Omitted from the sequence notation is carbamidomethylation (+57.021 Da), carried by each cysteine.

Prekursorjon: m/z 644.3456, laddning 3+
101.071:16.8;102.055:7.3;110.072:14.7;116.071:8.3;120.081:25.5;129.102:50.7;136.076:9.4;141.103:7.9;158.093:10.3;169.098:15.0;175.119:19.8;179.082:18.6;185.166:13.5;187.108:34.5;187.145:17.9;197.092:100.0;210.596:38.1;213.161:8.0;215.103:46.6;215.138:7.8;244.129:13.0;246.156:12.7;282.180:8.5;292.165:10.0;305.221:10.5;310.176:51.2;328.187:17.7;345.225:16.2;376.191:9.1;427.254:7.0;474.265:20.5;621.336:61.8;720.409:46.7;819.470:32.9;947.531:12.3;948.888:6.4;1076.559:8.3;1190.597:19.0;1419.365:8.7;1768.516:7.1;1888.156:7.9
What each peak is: 175.119 y1 +R | 246.156 y2 +A | 345.225 y3 +V | 474.265 y4 +E | 621.336 y5 +F | 720.409 y6 +V | 819.470 y7 +V | 947.531 y8 +Q | 1076.559 y9 +E | 1190.597 y10 +N | 215.103 b2 +(+42.01)-AT | 328.187 b3 +L | 427.254 b4 +V | 158.093 y1-NH3 | 197.092 b2-H2O | 310.176 b3-H2O | 187.108 a2 | 185.166 int LV-CO | 187.145 int TL-CO | 213.161 int LV | 215.138 int TL | 244.129 int DK | 101.071 Q immonium | 102.055 E immonium | 120.081 F immonium
Top candidate: (+42.01)-ATLVADKNEQVVFEVAR - probable
Theoretical neutral mass: 1930.0160 Da | Explained intensity: 73% | Backbone bonds with an ion: 13 of 16 | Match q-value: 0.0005 | Protein match: Large ribosomal subunit protein uL23 (rplW, Q0K621) | Organism: Cupriavidus necator | Measured neutral mass: 1930.015 Da | Order not fixed by the main ion series: A1-T2, A5-K7

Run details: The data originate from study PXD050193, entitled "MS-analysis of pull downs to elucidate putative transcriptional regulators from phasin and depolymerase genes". The sample under study is from Cupriavidus necator H16. Sample details: strain: Re2058/pCB113 (derived from H16); material: promoter pull-down eluate from crude protein extract; medium: mineral salts medium with canola oil and urea; treatment: promoter DNA pull-down. The peptides come from proteins digested with trypsin. Recorded on Q Exactive HF. Fragment m/z values are singly charged equivalents where a charge could be assigned, and as recorded otherwise.